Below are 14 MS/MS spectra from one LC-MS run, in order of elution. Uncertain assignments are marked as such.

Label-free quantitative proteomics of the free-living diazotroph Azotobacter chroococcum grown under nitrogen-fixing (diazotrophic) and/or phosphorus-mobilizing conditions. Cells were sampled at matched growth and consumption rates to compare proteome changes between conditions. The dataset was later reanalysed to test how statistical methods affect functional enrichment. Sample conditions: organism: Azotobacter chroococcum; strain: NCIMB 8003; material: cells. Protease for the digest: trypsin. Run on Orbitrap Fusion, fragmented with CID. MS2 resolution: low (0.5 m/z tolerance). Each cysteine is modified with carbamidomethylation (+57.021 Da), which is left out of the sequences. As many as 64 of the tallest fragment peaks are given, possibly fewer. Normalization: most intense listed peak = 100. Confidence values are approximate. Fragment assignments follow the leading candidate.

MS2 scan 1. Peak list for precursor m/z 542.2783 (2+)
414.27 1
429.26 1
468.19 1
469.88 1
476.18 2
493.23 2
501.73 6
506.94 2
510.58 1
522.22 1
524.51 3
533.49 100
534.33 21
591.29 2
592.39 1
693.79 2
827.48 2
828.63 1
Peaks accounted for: -
Matches: unassigned

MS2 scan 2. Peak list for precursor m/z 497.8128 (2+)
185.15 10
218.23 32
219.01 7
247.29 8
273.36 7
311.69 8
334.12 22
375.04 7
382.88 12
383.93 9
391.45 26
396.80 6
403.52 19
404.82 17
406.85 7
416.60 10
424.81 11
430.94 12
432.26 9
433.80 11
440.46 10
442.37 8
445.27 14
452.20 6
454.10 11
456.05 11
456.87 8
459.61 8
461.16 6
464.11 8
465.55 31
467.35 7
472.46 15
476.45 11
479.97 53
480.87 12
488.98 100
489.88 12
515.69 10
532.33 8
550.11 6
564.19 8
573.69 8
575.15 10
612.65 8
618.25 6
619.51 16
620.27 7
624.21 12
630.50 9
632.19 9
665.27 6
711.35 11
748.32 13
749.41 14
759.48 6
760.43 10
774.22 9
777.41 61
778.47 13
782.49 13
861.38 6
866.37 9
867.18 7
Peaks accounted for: 185.15 = a2 | 218.23 = y2 | 461.16 = y4 | 488.98 = precursor-H2O^2 | 711.35 = y6 | 759.48 = b7-H2O | 760.43 = b7-NH3 | 777.41 = b7 | 778.47 = b7 isotope | 782.49 = y7
Matches: {"IVAHIKDAK": 0.55, "anything else": 0.45}

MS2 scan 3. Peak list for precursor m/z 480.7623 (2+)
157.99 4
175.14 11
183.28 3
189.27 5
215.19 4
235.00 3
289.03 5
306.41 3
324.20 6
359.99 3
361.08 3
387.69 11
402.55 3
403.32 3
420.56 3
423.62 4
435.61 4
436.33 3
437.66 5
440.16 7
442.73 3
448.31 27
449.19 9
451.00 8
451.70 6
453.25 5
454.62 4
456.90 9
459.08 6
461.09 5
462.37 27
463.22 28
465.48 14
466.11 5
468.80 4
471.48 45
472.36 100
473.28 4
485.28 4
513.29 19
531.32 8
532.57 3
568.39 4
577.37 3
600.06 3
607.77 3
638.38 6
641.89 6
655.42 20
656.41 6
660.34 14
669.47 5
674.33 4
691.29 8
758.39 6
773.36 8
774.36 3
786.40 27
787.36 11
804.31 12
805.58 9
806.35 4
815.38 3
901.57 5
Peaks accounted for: 175.14 = y1 | 448.31 = y4 | 449.19 = y4 isotope | 471.48 = precursor-H2O^2 | 485.28 = a4 | 513.29 = b4 | 577.37 = y5 | 638.38 = b6-NH3 | 655.42 = b6 | 656.41 = b6 isotope | 674.33 = y6-NH3 | 691.29 = y6 | 758.39 = a7 | 786.40 = b7 | 804.31 = y7
Matches: {"RLNEAAMR": 0.90}
Intensity explained: 34%
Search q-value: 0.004

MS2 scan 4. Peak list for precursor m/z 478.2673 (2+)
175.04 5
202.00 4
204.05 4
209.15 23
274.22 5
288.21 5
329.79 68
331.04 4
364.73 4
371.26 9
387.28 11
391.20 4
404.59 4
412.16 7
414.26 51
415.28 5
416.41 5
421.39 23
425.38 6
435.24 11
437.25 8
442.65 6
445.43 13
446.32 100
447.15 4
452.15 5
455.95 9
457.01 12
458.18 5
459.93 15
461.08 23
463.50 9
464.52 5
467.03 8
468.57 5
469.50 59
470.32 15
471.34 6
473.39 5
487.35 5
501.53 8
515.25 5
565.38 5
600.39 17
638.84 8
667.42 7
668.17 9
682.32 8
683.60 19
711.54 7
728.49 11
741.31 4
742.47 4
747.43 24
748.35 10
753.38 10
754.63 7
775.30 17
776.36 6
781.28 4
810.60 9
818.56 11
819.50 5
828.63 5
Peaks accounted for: 209.15 = b2 | 288.21 = y2 | 469.50 = precursor-H2O^2 | 487.35 = y4 | 600.39 = y5 | 747.43 = y6 | 748.35 = y6 isotope | 818.56 = y7 | 819.50 = y7 isotope
Matches: {"HAM[+15.9949]LAQLR": 0.98}
Intensity explained: 20%
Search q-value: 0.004

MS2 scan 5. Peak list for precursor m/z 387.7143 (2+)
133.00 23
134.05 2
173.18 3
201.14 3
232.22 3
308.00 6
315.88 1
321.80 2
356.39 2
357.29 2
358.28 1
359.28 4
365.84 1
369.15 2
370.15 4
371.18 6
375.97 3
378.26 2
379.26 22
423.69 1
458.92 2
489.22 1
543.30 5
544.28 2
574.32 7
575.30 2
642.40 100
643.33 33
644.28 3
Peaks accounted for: 133.00 = y1 | 173.18 = a2 | 201.14 = b2 | 232.22 = y2 | 357.29 = b3 | 543.30 = b5 | 544.28 = b5 isotope | 574.32 = y5 | 575.30 = y5 isotope | 642.40 = b6 | 643.33 = b6 isotope
Matches: {"SLRDAVN": 0.60, "anything else": 0.40}

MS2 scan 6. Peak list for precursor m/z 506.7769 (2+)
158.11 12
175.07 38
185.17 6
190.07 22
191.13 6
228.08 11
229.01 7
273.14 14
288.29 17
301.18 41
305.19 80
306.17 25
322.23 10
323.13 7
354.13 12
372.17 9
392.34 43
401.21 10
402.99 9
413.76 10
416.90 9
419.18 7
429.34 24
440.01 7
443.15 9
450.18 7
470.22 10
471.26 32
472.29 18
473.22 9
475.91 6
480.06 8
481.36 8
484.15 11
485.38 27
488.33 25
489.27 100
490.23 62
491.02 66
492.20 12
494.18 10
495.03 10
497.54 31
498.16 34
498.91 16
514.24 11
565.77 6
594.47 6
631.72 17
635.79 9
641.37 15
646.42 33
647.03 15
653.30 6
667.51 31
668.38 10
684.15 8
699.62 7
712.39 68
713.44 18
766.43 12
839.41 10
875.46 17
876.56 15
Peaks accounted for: 158.11 = y1-NH3 | 175.07 = y1 | 273.14 = a2 | 301.18 = b2 | 354.13 = b3-H2O | 372.17 = b3 | 443.15 = b4 | 498.16 = precursor-H2O^2 | 641.37 = y6 | 684.15 = b6 | 712.39 = y7 | 713.44 = y7 isotope | 875.46 = y8
Matches: {"HYAAQLPGR": 0.85, "anything else": 0.15}
Intensity explained: 24%
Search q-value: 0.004

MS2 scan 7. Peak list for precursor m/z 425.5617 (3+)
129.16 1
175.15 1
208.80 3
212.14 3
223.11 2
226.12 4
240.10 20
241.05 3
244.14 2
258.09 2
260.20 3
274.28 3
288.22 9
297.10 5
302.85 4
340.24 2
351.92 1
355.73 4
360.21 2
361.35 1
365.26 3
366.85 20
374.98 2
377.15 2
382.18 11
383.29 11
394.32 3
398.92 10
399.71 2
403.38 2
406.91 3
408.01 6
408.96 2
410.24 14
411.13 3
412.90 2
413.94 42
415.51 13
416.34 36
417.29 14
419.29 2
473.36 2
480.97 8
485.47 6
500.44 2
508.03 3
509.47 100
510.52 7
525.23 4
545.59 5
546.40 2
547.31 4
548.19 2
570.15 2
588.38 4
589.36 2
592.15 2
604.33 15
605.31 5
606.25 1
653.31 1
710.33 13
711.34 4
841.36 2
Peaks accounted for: 208.80 = y3^2 | 240.10 = b2-H2O | 274.28 = y4^2 | 288.22 = y2 | 297.10 = b3-H2O | 302.85 = y5^2 | 366.85 = y6^2 | 410.24 = b4-H2O | 415.51 = y7-H2O^2 | 416.34 = y3 | 417.29 = y3 isotope | 480.97 = y8^2 | 509.47 = y9^2 | 525.23 = b5-H2O | 547.31 = y4 | 548.19 = y4 isotope | 604.33 = y5 | 605.31 = y5 isotope | 710.33 = b7-H2O | 711.34 = b7-H2O isotope
Matches: {"EQGLDKGMQLR": 0.98}
Intensity explained: 62%
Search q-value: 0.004

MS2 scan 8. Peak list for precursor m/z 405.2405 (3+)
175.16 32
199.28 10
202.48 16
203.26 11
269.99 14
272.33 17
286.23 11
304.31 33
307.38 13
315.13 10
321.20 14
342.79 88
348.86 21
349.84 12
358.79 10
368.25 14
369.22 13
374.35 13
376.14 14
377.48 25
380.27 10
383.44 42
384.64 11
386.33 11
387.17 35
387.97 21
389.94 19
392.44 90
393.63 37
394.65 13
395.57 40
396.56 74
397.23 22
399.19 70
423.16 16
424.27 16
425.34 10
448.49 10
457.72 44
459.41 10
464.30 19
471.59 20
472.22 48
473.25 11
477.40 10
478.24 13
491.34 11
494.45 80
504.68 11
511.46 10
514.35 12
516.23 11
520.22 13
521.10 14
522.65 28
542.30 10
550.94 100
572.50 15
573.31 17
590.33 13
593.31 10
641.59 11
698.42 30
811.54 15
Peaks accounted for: 175.16 = y1 | 199.28 = a2 | 286.23 = y2-H2O | 304.31 = y2 | 321.20 = b5^2 | 383.44 = b3 | 399.19 = precursor-H2O^3 | 494.45 = y8^2 | 516.23 = y4 | 550.94 = y9^2 | 573.31 = y5 | 698.42 = b6 | 811.54 = b7
Matches: {"LLREEGIVER": 0.98}
Intensity explained: 31%
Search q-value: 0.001

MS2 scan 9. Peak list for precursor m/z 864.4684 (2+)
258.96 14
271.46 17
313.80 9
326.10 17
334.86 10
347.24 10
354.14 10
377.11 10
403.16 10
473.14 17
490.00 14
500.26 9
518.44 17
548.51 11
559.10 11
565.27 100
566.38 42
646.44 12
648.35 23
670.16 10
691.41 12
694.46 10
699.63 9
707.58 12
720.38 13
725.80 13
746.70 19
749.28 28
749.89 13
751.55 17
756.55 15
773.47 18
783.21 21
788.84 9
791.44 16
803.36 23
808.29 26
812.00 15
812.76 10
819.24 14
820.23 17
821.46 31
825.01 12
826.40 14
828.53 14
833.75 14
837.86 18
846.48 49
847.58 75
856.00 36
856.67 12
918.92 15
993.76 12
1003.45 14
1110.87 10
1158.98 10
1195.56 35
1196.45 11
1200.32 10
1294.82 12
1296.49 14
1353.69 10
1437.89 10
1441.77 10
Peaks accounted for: -
Matches: none found

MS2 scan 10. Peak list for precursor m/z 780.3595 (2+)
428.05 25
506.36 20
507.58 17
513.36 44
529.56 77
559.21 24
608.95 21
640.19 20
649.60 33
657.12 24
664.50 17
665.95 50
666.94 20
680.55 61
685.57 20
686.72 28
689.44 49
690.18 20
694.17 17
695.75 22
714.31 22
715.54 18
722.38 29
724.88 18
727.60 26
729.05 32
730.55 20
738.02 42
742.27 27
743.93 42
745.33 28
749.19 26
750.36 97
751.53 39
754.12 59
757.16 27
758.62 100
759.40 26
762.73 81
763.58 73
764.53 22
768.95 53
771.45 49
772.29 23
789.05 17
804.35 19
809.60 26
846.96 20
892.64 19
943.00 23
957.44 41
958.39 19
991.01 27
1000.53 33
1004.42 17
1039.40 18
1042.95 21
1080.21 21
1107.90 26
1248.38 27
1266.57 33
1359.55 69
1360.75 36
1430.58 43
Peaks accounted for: -
Matches: no confident match

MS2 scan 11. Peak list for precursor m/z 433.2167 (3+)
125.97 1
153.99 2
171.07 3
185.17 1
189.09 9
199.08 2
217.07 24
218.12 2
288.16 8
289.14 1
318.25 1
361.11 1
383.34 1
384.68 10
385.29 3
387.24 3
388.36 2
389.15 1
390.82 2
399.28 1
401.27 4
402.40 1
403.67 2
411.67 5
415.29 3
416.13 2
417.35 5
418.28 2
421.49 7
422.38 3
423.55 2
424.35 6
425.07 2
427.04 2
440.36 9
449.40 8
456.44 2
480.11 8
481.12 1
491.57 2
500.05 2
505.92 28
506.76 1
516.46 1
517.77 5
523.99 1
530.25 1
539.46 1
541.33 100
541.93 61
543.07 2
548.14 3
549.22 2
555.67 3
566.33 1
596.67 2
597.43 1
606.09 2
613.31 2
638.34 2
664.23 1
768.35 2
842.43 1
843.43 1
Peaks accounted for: 189.09 = a2 | 217.07 = b2 | 288.16 = b3 | 384.68 = y6^2 | 387.24 = y3 | 401.27 = b4 | 440.36 = y7-H2O^2 | 449.40 = y7^2 | 456.44 = b8^2 | 505.92 = y8^2 | 541.33 = y9^2
Matches: {"SEALEPFHPDR": 0.95}
Intensity explained: 54%
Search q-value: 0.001

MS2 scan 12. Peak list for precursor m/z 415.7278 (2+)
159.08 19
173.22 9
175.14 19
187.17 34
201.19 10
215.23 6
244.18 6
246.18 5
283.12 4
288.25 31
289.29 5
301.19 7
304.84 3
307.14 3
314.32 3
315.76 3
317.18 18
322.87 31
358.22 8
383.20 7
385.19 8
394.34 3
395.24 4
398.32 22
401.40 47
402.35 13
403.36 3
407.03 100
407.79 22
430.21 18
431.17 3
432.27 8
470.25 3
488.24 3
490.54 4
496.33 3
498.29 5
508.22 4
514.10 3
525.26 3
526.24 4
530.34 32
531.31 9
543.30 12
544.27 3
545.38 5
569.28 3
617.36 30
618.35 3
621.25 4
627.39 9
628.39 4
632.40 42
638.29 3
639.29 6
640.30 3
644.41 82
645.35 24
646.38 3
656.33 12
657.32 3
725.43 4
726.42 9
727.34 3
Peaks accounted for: 159.08 = a2 | 175.14 = y1 | 187.17 = b2 | 283.12 = b3-H2O | 288.25 = y2 | 301.19 = b3 | 322.87 = y5^2 | 358.22 = y6^2 | 401.40 = y3 | 402.35 = y3 isotope | 407.03 = precursor-H2O^2 | 430.21 = b4 | 431.17 = b4 isotope | 525.26 = b5-H2O | 526.24 = b5-NH3 | 530.34 = y4 | 531.31 = y4 isotope | 543.30 = b5 | 544.27 = b5 isotope | 627.39 = y5-NH3 | 638.29 = b6-H2O | 639.29 = b6-NH3 | 644.41 = y5 | 645.35 = y5 isotope | 656.33 = b6 | 657.32 = b6 isotope
Matches: {"DANELLR": 0.90}
Intensity explained: 65%
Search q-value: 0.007

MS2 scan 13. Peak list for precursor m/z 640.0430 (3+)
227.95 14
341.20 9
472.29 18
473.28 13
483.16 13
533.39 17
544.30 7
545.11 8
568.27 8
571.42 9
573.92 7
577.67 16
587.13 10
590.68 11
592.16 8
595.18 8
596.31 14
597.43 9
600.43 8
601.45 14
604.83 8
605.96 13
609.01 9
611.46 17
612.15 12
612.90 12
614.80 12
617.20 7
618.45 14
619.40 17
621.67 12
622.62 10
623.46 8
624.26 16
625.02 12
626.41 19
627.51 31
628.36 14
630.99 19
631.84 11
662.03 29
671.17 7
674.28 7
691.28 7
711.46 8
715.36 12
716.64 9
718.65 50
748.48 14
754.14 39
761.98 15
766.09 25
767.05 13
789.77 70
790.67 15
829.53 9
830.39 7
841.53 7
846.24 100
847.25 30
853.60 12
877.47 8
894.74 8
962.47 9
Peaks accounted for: 227.95 = b2 | 341.20 = b3 | 483.16 = b5 | 533.39 = y10^2 | 596.31 = b6 | 611.46 = y11^2 | 662.03 = y12^2 | 718.65 = y13^2 | 754.14 = y14^2 | 789.77 = y15^2 | 846.24 = y16^2 | 853.60 = b8
Matches: {"VQLAALTRPPLTDGNVPR": 0.90}
Intensity explained: 38%
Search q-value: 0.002

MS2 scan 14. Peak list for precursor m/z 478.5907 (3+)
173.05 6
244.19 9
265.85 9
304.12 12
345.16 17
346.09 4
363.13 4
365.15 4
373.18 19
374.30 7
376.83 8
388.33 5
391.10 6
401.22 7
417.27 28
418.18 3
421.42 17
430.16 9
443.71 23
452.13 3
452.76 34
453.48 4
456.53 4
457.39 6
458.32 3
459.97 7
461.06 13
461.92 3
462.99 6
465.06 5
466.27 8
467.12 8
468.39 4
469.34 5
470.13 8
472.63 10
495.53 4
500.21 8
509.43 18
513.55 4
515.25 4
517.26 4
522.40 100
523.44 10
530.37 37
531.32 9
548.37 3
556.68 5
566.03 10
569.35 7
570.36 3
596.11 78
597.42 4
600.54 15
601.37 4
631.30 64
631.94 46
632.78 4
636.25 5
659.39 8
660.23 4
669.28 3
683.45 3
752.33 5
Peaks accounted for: 173.05 = b2 | 244.19 = b3 | 265.85 = y4^2 | 304.12 = y2 | 373.18 = b4-H2O | 374.30 = b4-H2O isotope | 388.33 = b7^2 | 391.10 = b4 | 417.27 = y3 | 418.18 = y3 isotope | 421.42 = y10^3 | 443.71 = b8-H2O^2 | 452.76 = b8^2 | 472.63 = precursor-H2O^3 | 509.43 = b9^2 | 522.40 = y8^2 | 530.37 = y4 | 531.32 = y4 isotope | 566.03 = b10^2 | 596.11 = y9^2 | 631.30 = y10^2 | 659.39 = y5 | 660.23 = y5 isotope
Matches: {"GDAFDRLELLER": 0.95}
Intensity explained: 64%
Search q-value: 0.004